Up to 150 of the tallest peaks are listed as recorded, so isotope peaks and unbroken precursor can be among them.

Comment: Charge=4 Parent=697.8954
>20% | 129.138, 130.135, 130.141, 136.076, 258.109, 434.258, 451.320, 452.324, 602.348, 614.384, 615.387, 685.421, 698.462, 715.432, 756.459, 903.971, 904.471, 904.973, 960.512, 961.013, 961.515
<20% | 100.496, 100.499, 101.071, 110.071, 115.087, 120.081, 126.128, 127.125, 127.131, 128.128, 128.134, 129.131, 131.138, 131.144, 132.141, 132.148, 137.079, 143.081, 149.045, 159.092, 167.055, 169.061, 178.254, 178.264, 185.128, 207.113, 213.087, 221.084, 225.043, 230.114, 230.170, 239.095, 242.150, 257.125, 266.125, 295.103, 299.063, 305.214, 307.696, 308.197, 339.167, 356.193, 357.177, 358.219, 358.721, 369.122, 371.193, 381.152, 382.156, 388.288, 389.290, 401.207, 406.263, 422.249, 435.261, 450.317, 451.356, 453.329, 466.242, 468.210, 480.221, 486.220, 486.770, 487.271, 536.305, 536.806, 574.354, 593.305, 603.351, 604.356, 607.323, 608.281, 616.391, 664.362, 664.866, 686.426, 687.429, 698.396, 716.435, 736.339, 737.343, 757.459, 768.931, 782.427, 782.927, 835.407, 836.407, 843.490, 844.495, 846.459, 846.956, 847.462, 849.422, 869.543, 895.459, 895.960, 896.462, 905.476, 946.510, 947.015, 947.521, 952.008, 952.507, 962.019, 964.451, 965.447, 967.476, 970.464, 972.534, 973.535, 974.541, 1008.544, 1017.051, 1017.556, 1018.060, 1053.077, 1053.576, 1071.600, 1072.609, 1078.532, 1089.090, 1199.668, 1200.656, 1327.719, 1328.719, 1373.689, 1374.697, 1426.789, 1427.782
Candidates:
  (tmtpro)-EPALQEVQQVHQDILAAYK(tmtpro) (confident, 99%)
Modified residues: a TMTpro tag on the N-terminus and a TMTpro tag on K19 | Calculated mass: 2787.5416 Da | Precursor mass error: +3.9 ppm | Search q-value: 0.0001 | Protein match: Syncoilin (Sync, Q9EPM5) | Location: 194-212 | Organism: Mus musculus | Stretches of unproven order: P2-A3
What each peak is: immonium Q (101.071), immonium H (110.071), AA-CO internal (115.087), reporter (126.128), reporter (127.125), reporter (127.131), reporter (128.128), reporter (128.134), reporter (129.131), reporter (129.138), reporter (130.135), reporter (130.141), reporter (131.138), reporter (131.144), reporter (132.141), reporter (132.148), immonium Y (136.076), immonium Y+i (137.079), AA internal (143.081), AL internal (185.128), QE-CO internal (230.114), LQ internal (242.150), QQ internal (257.125), QE internal (258.109), HQ internal (266.125), intact tag (305.214), y2^2 (307.696), y2^2+i (308.197), QEV-H2O internal (339.167), VQQ internal (356.193), QEV internal (357.177), LQE internal (371.193), HQD internal (381.152), HQD internal+i (382.156), a1 (406.263), b1 (434.258), b1+i (435.261), y1 (451.320), y1+i (452.324), y1+2i (453.329), VHQD internal (480.221), a3 (574.354), b3 (602.348), b3+i (603.351), b3+2i (604.356), y2 (614.384), y2+i (615.387), y2+2i (616.391), y3 (685.421), y3+i (686.426), y3+2i (687.429), b4 (715.432), b4+i (716.435), y4 (756.459), y4+i (757.459), b11^2 (782.427), b5 (843.490), b5+i (844.495), b12^2 (846.459), b12^2+i (846.956), b12^2+2i (847.462), y5 (869.543), b13-NH3^2 (895.459), b13-NH3^2+i (895.960), b13-NH3^2+2i (896.462), b13^2 (903.971), b13^2+i (904.471), b13^2+2i (904.973), b13^2+3i (905.476), b14-NH3^2 (952.008), b14-NH3^2+i (952.507), b14^2 (960.512), b14^2+i (961.013), b14^2+2i (961.515), b14^2+3i (962.019), b6 (972.534), b6+i (973.535), b6+2i (974.541), b15-NH3^2 (1008.544), b15^2 (1017.051), b7 (1071.600), b7+i (1072.609), b8 (1199.668), b9 (1327.719), b9+i (1328.719), b10 (1426.789), b10+i (1427.782)

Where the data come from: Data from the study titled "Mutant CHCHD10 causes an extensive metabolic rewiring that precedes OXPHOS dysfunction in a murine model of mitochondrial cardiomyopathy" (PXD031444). The sample comes from Mus musculus. Recorded for this sample: material: heart. The digest was prepared with trypsin. The fragmentation method was HCD, and the measurements were made on Orbitrap Fusion Lumos.